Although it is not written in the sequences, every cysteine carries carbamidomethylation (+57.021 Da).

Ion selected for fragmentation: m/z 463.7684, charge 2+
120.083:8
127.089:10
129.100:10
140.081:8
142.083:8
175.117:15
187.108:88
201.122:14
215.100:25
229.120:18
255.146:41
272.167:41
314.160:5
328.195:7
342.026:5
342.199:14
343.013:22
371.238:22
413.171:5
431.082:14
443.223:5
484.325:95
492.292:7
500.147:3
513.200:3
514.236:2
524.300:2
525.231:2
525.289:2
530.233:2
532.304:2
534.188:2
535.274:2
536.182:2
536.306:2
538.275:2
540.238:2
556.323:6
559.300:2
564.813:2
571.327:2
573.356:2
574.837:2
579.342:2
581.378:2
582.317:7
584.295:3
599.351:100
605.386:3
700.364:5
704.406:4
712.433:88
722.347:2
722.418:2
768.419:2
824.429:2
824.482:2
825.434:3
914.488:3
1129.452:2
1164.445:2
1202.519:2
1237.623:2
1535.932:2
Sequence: DVLDLVPR
Estimated probability: 99%
Modified residues: none
Formula: C41H71N11O13
Calculated monoisotopic mass: 925.5233 Da
Organism: Oryctolagus cuniculus
Observed mass: 925.522 Da
Residues the ladder does not order: D1-V2
Labelled peaks:
y1: 175.117
y2: 272.167
y3: 371.238
y4: 484.325
y5: 599.351
y6: 712.433
b2: 215.100
y2-NH3: 255.146
y5-NH3: 582.317
b5-H2O: 538.275
a2: 187.108
int. LDL: 342.199

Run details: The sample material stems from Oryctolagus cuniculus cuniculus. The study asks whether 18 generations of selection for daily growth in a paternal rabbit line changed seminal traits, seminal plasma and sperm proteome, and fertility, comparing two groups re-derived from vitrified embryos. This dataset is the spectral library for spermatozoon membrane proteins, built from a pool of all membrane samples. Conditions of this sample: strain: paternal line R; material: spermatozoa. Protease for the digest: trypsin. Instrument for these spectra: TripleTOF 5600.